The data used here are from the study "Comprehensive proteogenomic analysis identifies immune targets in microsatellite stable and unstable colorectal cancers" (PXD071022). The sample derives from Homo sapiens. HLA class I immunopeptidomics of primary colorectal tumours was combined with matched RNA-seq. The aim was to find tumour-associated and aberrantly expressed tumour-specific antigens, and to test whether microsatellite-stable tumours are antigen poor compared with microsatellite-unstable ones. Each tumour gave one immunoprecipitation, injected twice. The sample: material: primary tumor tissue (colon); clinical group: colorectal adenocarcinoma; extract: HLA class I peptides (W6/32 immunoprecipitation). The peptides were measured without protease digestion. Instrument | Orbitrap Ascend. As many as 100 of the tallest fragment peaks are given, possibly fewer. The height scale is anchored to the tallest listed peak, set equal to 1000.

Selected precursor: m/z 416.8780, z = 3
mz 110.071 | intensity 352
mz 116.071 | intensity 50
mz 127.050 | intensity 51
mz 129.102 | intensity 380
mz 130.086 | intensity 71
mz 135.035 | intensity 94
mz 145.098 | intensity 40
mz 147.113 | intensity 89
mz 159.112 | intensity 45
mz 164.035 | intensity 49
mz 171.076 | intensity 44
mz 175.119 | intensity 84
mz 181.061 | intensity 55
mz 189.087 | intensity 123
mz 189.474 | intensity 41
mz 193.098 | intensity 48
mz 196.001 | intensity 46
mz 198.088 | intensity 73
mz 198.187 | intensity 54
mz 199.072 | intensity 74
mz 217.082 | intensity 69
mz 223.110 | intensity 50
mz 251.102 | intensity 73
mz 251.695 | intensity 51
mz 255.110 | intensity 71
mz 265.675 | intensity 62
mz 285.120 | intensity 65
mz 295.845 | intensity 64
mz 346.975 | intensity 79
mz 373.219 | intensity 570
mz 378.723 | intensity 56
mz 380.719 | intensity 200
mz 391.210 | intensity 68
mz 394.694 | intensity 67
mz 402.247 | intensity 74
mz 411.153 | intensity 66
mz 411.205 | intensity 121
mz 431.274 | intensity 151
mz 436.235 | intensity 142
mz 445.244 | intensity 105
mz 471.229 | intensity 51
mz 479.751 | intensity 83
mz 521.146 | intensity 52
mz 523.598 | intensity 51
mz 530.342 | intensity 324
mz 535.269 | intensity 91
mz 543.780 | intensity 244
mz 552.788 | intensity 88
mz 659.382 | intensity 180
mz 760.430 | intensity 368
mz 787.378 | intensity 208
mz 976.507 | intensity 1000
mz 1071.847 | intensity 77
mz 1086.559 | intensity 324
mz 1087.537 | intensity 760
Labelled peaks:
147.113	y1
431.274	y3
530.342	y4
265.675	y4^2
659.382	y5
760.430	y6
380.719	y6^2
445.244	y7^2
976.507	y8
552.788	y9^2
129.102	y1-H2O
130.086	y1-NH3
436.235	y7-H2O^2
479.751	y8-H2O^2
1086.559	y9-H2O
1087.537	y9-NH3
543.780	y9-H2O^2
127.050	b2-H2O
255.110	b3-H2O
411.205	precursor-NH3^3
189.087	int SE-CO
199.072	int SE-H2O
217.082	int SE
Best candidate: GSQSETEVRQK
Match probability: 0.99
Alternative assignments: -
Modified residues: none
Chemical formula: C49H85N17O21
Error: +1.3 ppm
From protein: Epithelial-stromal interaction protein 1 (EPSTI1, Q96J88)
Position in protein: 112-122
Measured neutral mass: 1247.612 Da
Stretches of unproven order: G1-S2, R9-Q10